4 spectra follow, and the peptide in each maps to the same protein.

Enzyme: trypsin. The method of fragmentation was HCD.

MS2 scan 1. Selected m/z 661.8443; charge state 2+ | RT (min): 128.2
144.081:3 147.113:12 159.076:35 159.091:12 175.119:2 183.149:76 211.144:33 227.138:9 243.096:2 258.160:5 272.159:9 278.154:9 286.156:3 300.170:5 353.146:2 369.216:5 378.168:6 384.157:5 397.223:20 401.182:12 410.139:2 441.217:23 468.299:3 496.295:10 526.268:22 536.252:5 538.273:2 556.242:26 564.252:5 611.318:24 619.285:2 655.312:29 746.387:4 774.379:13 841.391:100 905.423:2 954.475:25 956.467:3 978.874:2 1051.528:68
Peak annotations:
- y1, 147.113
- b2, 159.076
- immonium W, 159.091
- internal-LP-CO, 183.149
- internal-LP, 211.144
- internal-WV-CO, 258.160
- b3, 272.159
- y2, 278.154
- internal-WV, 286.156
- internal-IW, 300.170
- b4, 369.216
- internal-VDY, 378.168
- internal-PIW, 397.223
- internal-WVD, 401.182
- internal-DYM, 410.139
- y3, 441.217
- internal-PIWV, 496.295
- y8^2+, 526.268
- y4, 556.242
- internal-PIWVD, 611.318
- y5, 655.312
- internal-PIWVDY, 774.379
- y6, 841.391
- y7, 954.475
- y8, 1051.528
Rank 1: SALPIWVDYMK
Match confidence: 99%

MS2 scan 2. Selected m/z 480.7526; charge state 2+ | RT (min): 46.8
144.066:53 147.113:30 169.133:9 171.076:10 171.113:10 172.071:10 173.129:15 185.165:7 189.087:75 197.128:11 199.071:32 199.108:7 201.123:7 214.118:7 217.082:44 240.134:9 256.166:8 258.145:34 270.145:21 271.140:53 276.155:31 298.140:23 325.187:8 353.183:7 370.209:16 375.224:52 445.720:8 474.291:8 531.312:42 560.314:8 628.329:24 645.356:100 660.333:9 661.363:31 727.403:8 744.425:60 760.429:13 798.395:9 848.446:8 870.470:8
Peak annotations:
- y1, 147.113
- internal-NG, 172.071
- internal-TV-CO, 173.129
- a2, 189.087
- b2-H2O, 199.071
- internal-TV, 201.123
- internal-VN, 214.118
- b2, 217.082
- internal-GVV, 256.166
- y2-H2O, 258.145
- internal-VNG, 271.140
- y2, 276.155
- b3-H2O, 298.140
- internal-VNGV, 370.209
- y3, 375.224
- y4, 474.291
- y5, 531.312
- y6-NH3, 628.329
- y6, 645.356
- y7-NH3, 727.403
- y7, 744.425
Rank 1: DTVNGVVEK
Match confidence: 99%

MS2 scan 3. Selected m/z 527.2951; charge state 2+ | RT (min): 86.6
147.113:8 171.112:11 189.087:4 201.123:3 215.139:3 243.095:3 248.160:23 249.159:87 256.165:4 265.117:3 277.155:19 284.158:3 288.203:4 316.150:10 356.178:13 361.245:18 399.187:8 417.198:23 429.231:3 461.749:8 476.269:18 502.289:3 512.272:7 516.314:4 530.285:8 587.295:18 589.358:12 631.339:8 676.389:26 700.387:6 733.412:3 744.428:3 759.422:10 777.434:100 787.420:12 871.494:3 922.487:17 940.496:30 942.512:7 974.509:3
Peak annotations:
- y1, 147.113
- internal-TS, 189.087
- internal-SL, 201.123
- internal-LT, 215.139
- y2, 248.160
- a2, 249.159
- internal-YT, 265.117
- b2, 277.155
- internal-SLD, 316.150
- y3, 361.245
- internal-TSLD, 417.198
- internal-SLDL, 429.231
- y8-H2O^2+, 461.749
- y4, 476.269
- y5, 589.358
- y6, 676.389
- y7-H2O, 759.422
- y7, 777.434
- y8-H2O, 922.487
- y8, 940.496
Rank 1: IYTSLDLTK
Match confidence: 99%
Looks chimeric with: TPGTLHTELDVELR, 3+, precursor 527.61. Ions: y2 288.203, y4 516.314, y5 631.339, y6 744.428, y8 974.509

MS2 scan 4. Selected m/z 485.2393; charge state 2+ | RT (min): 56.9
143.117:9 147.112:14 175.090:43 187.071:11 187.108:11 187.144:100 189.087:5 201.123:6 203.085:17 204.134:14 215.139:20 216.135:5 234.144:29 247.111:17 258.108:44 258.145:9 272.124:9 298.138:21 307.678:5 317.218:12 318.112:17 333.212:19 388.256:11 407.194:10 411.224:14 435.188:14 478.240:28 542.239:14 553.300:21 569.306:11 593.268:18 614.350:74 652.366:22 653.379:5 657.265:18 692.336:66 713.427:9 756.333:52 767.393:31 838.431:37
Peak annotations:
- y1, 147.112
- a2, 175.090
- b2, 203.085
- y2-H2O, 216.135
- y2, 234.144
- internal-DVG, 272.124
- b3, 318.112
- y3, 333.212
- internal-GYVS, 407.194
- internal-DVGY, 435.188
- y5, 553.300
- y6, 652.366
- y7, 767.393
- y8, 838.431
Rank 1: MADVGYVSK
Match confidence: 99%

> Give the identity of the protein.
Penicillin-binding protein 1A (B9G79_17495, A0A1Z3NCN7, Bdellovibrio bacteriovorus).

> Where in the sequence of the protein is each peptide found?
MADVGYVSK (227-235), IYTSLDLTK (285-293), DTVNGVVEK (380-388), SALPIWVDYMK (813-823).

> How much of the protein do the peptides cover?
Coverage 4% (38/891 residues).